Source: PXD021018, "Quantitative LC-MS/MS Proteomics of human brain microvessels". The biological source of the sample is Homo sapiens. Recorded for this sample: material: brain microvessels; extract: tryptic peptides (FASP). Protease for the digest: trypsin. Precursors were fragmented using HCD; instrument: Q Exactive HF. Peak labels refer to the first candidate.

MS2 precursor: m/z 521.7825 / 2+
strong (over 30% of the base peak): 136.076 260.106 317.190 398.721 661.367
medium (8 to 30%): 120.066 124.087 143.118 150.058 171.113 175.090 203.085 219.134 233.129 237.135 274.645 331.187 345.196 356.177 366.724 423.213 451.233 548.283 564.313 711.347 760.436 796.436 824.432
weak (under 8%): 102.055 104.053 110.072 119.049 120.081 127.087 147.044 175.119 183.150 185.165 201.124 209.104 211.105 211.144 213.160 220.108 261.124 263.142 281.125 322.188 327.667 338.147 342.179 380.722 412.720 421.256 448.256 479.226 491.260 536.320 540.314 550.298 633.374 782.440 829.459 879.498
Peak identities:
120.066 → y1
540.314 → y5
782.440 → y7
879.498 → y8
261.124 → b2
102.055 → y1-H2O
233.129 → a2
421.256 → int(HGII)
110.072 → imm H
136.076 → imm Y
Ranked matches:
* YPIEHGIIT (confidence 0.50)
Neutral mass: 1041.550 Da